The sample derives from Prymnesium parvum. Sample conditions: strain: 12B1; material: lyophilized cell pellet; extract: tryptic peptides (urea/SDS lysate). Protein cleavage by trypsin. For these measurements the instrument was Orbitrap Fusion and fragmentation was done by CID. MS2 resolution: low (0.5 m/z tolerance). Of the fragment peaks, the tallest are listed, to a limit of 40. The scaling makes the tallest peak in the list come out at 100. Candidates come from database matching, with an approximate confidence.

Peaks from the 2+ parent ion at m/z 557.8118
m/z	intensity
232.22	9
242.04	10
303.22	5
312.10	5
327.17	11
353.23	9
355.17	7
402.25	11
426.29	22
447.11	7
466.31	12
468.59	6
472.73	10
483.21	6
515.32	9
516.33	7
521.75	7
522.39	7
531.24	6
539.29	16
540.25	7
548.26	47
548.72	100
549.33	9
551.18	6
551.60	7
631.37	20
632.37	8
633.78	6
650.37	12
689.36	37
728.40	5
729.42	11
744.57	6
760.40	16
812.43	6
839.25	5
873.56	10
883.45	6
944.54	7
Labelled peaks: 232.22 is y2 +GR; 303.22 is y3 +A; 402.25 is y4 +V; 531.24 is y5 +E; 632.37 is y6 +T; 689.36 is y7 +G; 760.40 is y8 +A; 873.56 is y9 +L; 944.54 is y10 +A; 472.73 is y10++; 522.39 is y11++ +V; 242.04 is b3 +AVA; 355.17 is b4 +L; 426.29 is b5 +A; 483.21 is b6 +G; 812.43 is b9 +TEV; 883.45 is b10 +A; 327.17 is a4; 548.72 is precursor-H2O++
Peptide: AVALAGTEVAGR (0.99)
Molecular formula: C47H83N15O16; Mass error: -4.6 ppm; Species: Prymnesium parvum; Stretches of unproven order: G11-R12